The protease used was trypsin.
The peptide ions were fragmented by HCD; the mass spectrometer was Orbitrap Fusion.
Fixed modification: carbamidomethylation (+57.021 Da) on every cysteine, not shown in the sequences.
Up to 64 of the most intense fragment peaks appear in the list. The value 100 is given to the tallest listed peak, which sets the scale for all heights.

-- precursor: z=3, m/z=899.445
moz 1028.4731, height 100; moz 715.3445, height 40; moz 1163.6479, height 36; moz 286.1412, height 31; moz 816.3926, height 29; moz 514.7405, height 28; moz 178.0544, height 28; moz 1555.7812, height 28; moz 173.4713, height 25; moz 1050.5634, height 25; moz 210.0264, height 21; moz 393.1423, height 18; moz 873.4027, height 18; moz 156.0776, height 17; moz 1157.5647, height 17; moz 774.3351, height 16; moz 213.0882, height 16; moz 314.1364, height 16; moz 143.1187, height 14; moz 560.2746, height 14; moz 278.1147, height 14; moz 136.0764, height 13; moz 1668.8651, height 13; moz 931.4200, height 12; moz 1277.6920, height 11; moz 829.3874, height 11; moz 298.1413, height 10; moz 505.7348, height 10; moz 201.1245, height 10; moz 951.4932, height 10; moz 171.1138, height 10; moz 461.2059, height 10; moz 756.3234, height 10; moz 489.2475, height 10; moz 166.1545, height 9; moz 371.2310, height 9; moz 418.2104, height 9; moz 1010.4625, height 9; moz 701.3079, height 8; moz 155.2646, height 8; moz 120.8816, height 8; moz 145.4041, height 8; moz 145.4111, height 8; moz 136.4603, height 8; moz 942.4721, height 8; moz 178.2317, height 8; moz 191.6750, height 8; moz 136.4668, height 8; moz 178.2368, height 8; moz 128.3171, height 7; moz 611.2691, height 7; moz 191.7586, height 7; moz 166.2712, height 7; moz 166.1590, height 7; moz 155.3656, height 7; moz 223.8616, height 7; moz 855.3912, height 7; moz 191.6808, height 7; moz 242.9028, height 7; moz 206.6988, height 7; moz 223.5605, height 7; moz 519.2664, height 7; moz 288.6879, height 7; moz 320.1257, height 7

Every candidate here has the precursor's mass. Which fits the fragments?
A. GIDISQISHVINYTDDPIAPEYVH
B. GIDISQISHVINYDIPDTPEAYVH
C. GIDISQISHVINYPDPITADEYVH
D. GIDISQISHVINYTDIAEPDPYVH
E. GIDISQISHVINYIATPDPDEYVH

B, sequence GIDISQISHVINYDIPDTPEAYVH. The counts of b and y ions that match are 9 for A, 16 for B, 8 for C, 8 for D and 8 for E.

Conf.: confident, 99%
Fragment annotation: 156.0776: y1 +H, 418.2104: y3 +YV, 489.2475: y4 +A, 715.3445: y6 +PE, 816.3926: y7 +T, 931.4200: y8 +D, 1028.4731: y9 +P, 514.7405: y9++, 171.1138: b2 +GI, 286.1412: b3 +D, 951.4932: b9, 1050.5634: b10 +V, 1163.6479: b11 +I, 1277.6920: b12 +N, 1555.7812: b14 +YD, 1668.8651: b15 +I, 1010.4625: y9-H2O, 505.7348: y9-H2O++, 143.1187: a2, 201.1245: int(IS), 213.0882: int(PD), 278.1147: int(NY), 298.1413: int(PEA), 314.1364: int(PDT), 393.1423: int(NYD), 461.2059: int(PEAY), 560.2746: int(PEAYV), 611.2691: int(PDTPEA), 136.0764: imm Y